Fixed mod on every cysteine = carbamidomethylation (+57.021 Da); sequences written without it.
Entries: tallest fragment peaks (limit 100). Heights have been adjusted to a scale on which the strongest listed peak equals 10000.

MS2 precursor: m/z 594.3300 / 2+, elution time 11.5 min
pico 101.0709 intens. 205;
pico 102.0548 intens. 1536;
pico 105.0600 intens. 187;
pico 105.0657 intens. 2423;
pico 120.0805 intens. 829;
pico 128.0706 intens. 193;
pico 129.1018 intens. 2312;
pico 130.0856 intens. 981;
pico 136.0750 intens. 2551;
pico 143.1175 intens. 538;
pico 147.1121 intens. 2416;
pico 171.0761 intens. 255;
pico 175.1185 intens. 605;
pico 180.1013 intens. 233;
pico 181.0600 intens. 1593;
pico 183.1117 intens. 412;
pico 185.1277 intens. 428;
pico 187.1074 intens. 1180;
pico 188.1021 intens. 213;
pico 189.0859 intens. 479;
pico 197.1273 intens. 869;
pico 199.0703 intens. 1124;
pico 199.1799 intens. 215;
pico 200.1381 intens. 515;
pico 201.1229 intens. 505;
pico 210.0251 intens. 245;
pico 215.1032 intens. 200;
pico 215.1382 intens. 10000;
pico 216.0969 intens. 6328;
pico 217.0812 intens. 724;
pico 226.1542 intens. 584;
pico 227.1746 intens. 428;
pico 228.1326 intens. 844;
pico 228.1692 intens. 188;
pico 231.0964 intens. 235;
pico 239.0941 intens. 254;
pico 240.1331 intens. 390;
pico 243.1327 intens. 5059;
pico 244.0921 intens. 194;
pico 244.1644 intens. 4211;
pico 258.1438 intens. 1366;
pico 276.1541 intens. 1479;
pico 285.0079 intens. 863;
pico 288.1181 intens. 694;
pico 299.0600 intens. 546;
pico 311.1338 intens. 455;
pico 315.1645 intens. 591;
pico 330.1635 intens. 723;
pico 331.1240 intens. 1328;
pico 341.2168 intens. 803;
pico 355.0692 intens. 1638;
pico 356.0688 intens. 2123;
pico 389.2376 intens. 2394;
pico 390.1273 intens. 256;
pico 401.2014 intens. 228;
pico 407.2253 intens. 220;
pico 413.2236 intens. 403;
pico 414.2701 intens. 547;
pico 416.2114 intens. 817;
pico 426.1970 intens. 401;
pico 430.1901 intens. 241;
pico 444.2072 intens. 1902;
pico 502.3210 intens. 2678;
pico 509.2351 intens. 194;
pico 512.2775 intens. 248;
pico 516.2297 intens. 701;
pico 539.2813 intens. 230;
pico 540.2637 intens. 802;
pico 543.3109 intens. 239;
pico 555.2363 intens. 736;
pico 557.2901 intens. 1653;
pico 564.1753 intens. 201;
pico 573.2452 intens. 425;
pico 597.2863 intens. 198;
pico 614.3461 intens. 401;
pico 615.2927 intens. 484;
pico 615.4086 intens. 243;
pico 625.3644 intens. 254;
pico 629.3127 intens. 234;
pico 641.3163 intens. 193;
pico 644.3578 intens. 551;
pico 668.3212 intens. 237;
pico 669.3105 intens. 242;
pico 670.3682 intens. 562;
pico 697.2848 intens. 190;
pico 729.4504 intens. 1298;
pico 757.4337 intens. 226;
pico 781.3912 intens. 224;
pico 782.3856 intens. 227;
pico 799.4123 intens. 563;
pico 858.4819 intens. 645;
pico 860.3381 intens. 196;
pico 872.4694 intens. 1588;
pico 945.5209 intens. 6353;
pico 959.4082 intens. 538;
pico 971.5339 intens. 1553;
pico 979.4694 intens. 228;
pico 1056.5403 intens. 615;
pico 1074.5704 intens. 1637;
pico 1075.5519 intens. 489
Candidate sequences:
1. LESENILIEK	0.99
Mods: none
Formula: C52H90N12O19
Theoretical neutral mass: 1186.6445 Da
Mass error: +0.8 ppm
Bonds covered: 9 of 9
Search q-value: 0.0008
Residues whose order the peaks leave open: none
Labelled peaks:
m/z 102.0548: imm E
m/z 129.1018: y1-H2O+
m/z 130.0856: y1-NH3+
m/z 147.1121: y1+
m/z 215.1382: a2+
m/z 243.1327: b2+
m/z 258.1438: y2-H2O+
m/z 276.1541: y2+
m/z 330.1635: b3+
m/z 331.1240: internal SEN
m/z 341.2168: internal NIL
m/z 389.2376: y3+
m/z 444.2072: internal SENI
m/z 502.3210: y4+
m/z 555.2363: b5-H2O+
m/z 573.2452: b5+
m/z 615.4086: y5+
m/z 668.3212: b6-H2O+
m/z 669.3105: b6-NH3+
m/z 729.4504: y6+
m/z 782.3856: b7-NH3+
m/z 799.4123: b7+
m/z 858.4819: y7+
m/z 945.5209: y8+
m/z 1056.5403: y9-H2O+
m/z 1074.5704: y9+

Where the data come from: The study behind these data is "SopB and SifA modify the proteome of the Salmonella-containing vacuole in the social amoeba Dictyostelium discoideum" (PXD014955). Species listed for the study: Dictyostelium discoideum and Salmonella enterica subsp. enterica serovar Typhimurium str. 14028S. Digestion protease: trypsin. How were the spectra acquired? On Q Exactive, using HCD.